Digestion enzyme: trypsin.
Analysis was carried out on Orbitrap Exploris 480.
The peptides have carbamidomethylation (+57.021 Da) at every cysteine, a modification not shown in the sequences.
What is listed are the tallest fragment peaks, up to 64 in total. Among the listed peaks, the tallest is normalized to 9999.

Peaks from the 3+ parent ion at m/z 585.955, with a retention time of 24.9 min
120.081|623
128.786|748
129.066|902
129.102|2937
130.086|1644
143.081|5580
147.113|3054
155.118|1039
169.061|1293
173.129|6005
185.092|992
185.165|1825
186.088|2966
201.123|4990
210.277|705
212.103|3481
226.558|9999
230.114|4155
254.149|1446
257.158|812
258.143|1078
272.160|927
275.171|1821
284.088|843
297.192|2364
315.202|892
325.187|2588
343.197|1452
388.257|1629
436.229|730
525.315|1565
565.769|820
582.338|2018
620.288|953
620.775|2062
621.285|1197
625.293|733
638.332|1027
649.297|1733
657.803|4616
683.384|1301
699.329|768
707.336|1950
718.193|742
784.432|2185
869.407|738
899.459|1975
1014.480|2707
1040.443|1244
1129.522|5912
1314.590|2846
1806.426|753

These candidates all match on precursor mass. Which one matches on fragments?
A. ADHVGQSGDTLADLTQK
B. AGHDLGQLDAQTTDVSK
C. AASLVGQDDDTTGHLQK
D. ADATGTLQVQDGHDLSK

Answer: C (AASLVGQDDDTTGHLQK). b and y ion matches: 3 for A, 2 for B, 16 for C and 1 for D.

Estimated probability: 99%
Fragment ions:
| m/z | ion |
|---|---|
| 147.11 | y1 |
| 275.17 | y2 |
| 388.26 | y3 |
| 525.32 | y4 |
| 582.34 | y5 |
| 683.38 | y6 |
| 784.43 | y7 |
| 899.46 | y8 |
| 1014.48 | y9 |
| 1129.52 | y10 |
| 1314.59 | y12 |
| 657.80 | y12(2+) |
| 707.34 | y13(2+) |
| 143.08 | b2 |
| 230.11 | b3 |
| 343.20 | b4 |
| 129.10 | y1-H2O |
| 130.09 | y1-NH3 |
| 258.14 | y2-NH3 |
| 620.29 | y11-H2O(2+) |
| 620.78 | y11-NH3(2+) |
| 212.10 | b3-H2O |
| 325.19 | b4-H2O |
| 315.20 | a4 |
| 173.13 | internal SL-CO |
| 186.09 | internal GQ |
| 201.12 | internal SL |
| 254.15 | internal ASL-H2O |
| 272.16 | internal ASL |
| 436.23 | internal GHLQ |